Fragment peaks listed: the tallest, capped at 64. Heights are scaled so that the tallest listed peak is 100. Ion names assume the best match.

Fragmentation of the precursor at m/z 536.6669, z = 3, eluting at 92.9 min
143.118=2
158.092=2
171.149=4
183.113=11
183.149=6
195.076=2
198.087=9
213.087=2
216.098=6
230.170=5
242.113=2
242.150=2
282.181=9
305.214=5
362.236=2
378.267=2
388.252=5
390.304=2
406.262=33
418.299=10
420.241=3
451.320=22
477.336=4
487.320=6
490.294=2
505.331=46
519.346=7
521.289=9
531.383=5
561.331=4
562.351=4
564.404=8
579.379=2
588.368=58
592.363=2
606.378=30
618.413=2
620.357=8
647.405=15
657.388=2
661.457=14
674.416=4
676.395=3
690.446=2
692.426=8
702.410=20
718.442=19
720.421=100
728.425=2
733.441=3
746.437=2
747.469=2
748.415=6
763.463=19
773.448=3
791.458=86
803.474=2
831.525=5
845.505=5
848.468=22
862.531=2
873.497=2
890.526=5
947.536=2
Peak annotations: {"848.468": "b5", "451.320": "y1", "661.457": "y3", "418.299": "b1", "564.404": "y2", "305.214": "intact tag", "531.383": "b2", "733.441": "b4", "390.304": "a1", "618.413": "b3", "947.536": "b6"}
Peptide: [+304.2071]-ILSDDVPIK[+304.2071]
Probability correct: 0.90
Other possibilities: nothing close
Molecular formula: C61[13C]14H128N12[15N]4O21; Bonds covered: 8 of 8; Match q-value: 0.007; Source protein: UV excision repair protein RAD23 homolog A (Rad23a, P54726); Location: 54-62; Precursor neutral mass: 1606.979 Da; Stretches of unproven order: none

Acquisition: Sampled organism(s): Mus musculus. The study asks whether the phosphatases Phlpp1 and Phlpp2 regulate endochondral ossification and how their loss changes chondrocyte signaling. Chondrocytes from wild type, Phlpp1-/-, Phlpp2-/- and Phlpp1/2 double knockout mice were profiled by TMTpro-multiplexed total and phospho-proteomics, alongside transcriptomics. Conditions of this sample: material: chondrocytes; extract: total protein (unenriched); fraction: 07. Protease: trypsin. Run on Orbitrap Fusion Lumos.